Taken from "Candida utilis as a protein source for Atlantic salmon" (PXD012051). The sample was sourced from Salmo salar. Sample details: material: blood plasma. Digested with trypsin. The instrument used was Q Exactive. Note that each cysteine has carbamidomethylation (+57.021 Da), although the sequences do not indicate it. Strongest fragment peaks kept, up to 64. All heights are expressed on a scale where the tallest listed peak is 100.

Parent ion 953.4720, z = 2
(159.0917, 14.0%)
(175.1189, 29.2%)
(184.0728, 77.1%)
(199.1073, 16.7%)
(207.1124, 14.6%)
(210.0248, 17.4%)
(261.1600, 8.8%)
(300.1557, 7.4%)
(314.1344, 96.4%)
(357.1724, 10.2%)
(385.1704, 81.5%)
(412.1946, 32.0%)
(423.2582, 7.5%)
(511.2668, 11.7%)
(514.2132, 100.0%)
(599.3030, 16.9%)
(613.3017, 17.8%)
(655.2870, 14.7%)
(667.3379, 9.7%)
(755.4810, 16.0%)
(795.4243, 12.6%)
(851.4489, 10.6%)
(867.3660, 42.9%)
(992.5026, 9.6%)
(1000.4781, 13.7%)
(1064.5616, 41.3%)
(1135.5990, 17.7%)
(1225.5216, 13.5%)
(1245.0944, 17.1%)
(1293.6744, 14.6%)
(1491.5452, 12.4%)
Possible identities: {"(+27.99)-GIDAEVASAPWQVMLYK": 0.90}
PTMs: formylation on the N-terminus
Calculated mass: 1904.9342 Da
Error: -2.5 ppm
Residues the ladder does not order: G1-I2, A7-S8, P10-M14, L15-K17
Peak identities:
159.09  Imm-W
199.11  b2
300.16  internal IDA
314.13  b3
385.17  b4
412.19  internal PWQ
423.26  y3
511.27  internal PWQV
514.21  b5
1064.56  y8
1135.60  y9
1293.67  y11